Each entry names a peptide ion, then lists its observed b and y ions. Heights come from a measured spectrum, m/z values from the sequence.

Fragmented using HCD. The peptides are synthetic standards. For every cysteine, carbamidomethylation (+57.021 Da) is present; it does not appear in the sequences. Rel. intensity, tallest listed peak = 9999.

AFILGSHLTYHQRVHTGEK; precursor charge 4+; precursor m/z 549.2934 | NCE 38
#1 peak(147.113, 9667) = y1+
#2 peak(191.099, 1666) = y5+++
#3 peak(219.113, 9667) = b2+
#4 peak(332.197, 2333) = b3+
#5 peak(333.177, 3667) = y3+
#6 peak(434.225, 7333) = y4+
#7 peak(535.946, 5668) = y13+++
#8 peak(546.289, 3000) = y9++
#9 peak(564.957, 1333) = y14+++
#10 peak(571.283, 3332) = y5+
#11 peak(583.964, 4665) = y15+++
#12 peak(621.659, 7001) = y16+++
#13 peak(627.821, 1999) = y10++
#14 peak(659.354, 1999) = y17+++
#15 peak(670.352, 1666) = y6+
#16 peak(678.344, 9999) = y11++
#17 peak(734.886, 7333) = y12++
#18 peak(803.416, 5668) = y13++
#19 peak(826.453, 2666) = y7+
#20 peak(846.932, 2666) = y14++
#21 peak(875.443, 8666) = y15++
#22 peak(931.985, 5331) = y16++
#23 peak(954.512, 1666) = y8+
#24 peak(1091.570, 1333) = y9+
#25 peak(1355.682, 2333) = y11+

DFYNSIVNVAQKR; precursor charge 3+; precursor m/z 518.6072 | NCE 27
#1 peak(175.119, 200) = y1+
#2 peak(263.103, 1800) = b2+
#3 peak(358.214, 200) = y6++
#4 peak(407.748, 800) = y7++
#5 peak(426.166, 200) = b3+
#6 peak(464.290, 800) = y8++
#7 peak(502.310, 700) = y4+
#8 peak(507.806, 2300) = y9++
#9 peak(564.828, 4499) = y10++
#10 peak(601.378, 300) = y5+
#11 peak(646.359, 9999) = y11++
#12 peak(715.421, 1200) = y6+
#13 peak(719.894, 100) = y12++
#14 peak(814.489, 1200) = y7+
#15 peak(927.573, 200) = y8+
#16 peak(1014.605, 300) = y9+

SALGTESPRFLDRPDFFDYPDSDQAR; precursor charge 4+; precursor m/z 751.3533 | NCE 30
#1 peak(159.076, 5000) = b2+
#2 peak(175.119, 526) = y1+
#3 peak(272.160, 1316) = b3+
#4 peak(374.215, 1842) = y3+
#5 peak(394.680, 3947) = y7++
#6 peak(476.212, 526) = y8++
#7 peak(489.242, 263) = y4+
#8 peak(576.274, 3420) = y5+
#9 peak(691.301, 2368) = y6+
#10 peak(788.353, 4736) = y7+
#11 peak(815.380, 789) = y20+++
#12 peak(821.913, 526) = b15++
#13 peak(858.395, 526) = y21+++
#14 peak(864.884, 1053) = y14++
#15 peak(911.084, 9999) = y23+++
#16 peak(943.431, 2106) = b25+++
#17 peak(948.779, 7104) = y24+++
#18 peak(951.417, 2106) = y8+
#19 peak(972.458, 789) = y25+++
#20 peak(1026.495, 3684) = b18++
#21 peak(1108.026, 1053) = b19++
#22 peak(1360.580, 526) = y11+

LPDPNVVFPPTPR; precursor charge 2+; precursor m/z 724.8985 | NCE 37
#1 peak(175.119, 800) = y1+
#2 peak(211.144, 700) = b2+
#3 peak(272.172, 1200) = y2+
#4 peak(326.171, 1700) = b3+
#5 peak(470.272, 900) = y4+
#6 peak(537.267, 300) = b5+
#7 peak(562.317, 500) = y10++
#8 peak(567.325, 9999) = y5+
#9 peak(636.335, 500) = b6+
#10 peak(714.393, 7099) = y6+
#11 peak(813.462, 6899) = y7+
#12 peak(912.530, 2300) = y8+
#13 peak(1026.573, 1899) = y9+
#14 peak(1123.626, 5698) = y10+
#15 peak(1238.653, 1600) = y11+

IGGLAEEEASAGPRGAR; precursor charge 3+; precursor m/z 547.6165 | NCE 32
#1 peak(171.113, 1000) = b2+
#2 peak(175.119, 400) = y1+
#3 peak(228.134, 2600) = b3+
#4 peak(303.178, 100) = y3+
#5 peak(341.218, 200) = b4+
#6 peak(386.215, 300) = y8++
#7 peak(421.733, 1000) = y9++
#8 peak(486.254, 1400) = y10++
#9 peak(550.776, 3000) = y11++
#10 peak(615.297, 4899) = y12++
#11 peak(650.816, 9599) = y13++
#12 peak(707.358, 900) = y14++
#13 peak(735.868, 3300) = y15++
#14 peak(764.379, 9999) = y16++

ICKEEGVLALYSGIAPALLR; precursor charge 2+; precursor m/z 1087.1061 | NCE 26
#1 peak(175.119, 2500) = y1+
#2 peak(274.122, 2099) = b2+
#3 peak(288.203, 1100) = y2+
#4 peak(402.217, 1200) = b3+
#5 peak(531.260, 3300) = b4+
#6 peak(569.377, 6000) = y5+
#7 peak(640.414, 3999) = y6+
#8 peak(660.302, 2900) = b5+
#9 peak(753.498, 800) = y7+
#10 peak(810.520, 3000) = y8+
#11 peak(816.392, 6000) = b7+
#12 peak(897.552, 6201) = y9+
#13 peak(929.476, 4599) = b8+
#14 peak(950.549, 3798) = y18++
#15 peak(1000.513, 5400) = b9+
#16 peak(1030.564, 1200) = y19++
#17 peak(1060.615, 9999) = y10+
#18 peak(1113.597, 4199) = b10+
#19 peak(1173.699, 7797) = y11+
#20 peak(1244.736, 7699) = y12+
#21 peak(1276.661, 1700) = b11+
#22 peak(1357.820, 8598) = y13+
#23 peak(1456.889, 1300) = y14+
#24 peak(1513.910, 3999) = y15+
#25 peak(1533.798, 1700) = b14+
#26 peak(1604.835, 1200) = b15+
#27 peak(1642.953, 2400) = y16+
#28 peak(1771.995, 2099) = y17+

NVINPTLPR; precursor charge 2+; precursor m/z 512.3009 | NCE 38
#1 peak(175.119, 1899) = y1+
#2 peak(214.119, 5898) = b2+
#3 peak(272.172, 2500) = y2+
#4 peak(292.182, 1400) = y5++
#5 peak(327.203, 1500) = b3+
#6 peak(385.256, 700) = y3+
#7 peak(486.303, 1200) = y4+
#8 peak(583.356, 9999) = y5+
#9 peak(697.399, 8197) = y6+
#10 peak(810.483, 7997) = y7+

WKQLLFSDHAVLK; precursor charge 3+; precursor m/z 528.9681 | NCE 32
#1 peak(147.113, 6542) = y1+
#2 peak(222.124, 247) = b3++
#3 peak(260.197, 3703) = y2+
#4 peak(284.184, 2098) = y5++
#5 peak(315.182, 2839) = b2+
#6 peak(335.208, 247) = b5++
#7 peak(341.698, 741) = y6++
#8 peak(359.265, 1111) = y3+
#9 peak(385.214, 2098) = y7++
#10 peak(430.302, 2715) = y4+
#11 peak(443.240, 2715) = b3+
#12 peak(458.748, 4814) = y8++
#13 peak(515.290, 2221) = y9++
#14 peak(556.324, 2593) = b4+
#15 peak(567.361, 4196) = y5+
#16 peak(571.832, 2221) = y10++
#17 peak(578.301, 987) = b9++
#18 peak(613.819, 2221) = b10++
#19 peak(635.861, 2964) = y11++
#20 peak(663.354, 1482) = b11++
#21 peak(669.408, 1975) = b5+
#22 peak(682.388, 2839) = y6+
#23 peak(699.909, 4692) = y12++
#24 peak(719.896, 741) = b12++
#25 peak(769.420, 9877) = y7+
#26 peak(816.477, 494) = b6+
#27 peak(916.489, 9999) = y8+
#28 peak(1018.536, 494) = b8+
#29 peak(1029.573, 4196) = y9+
#30 peak(1142.657, 1482) = y10+
#31 peak(1270.715, 123) = y11+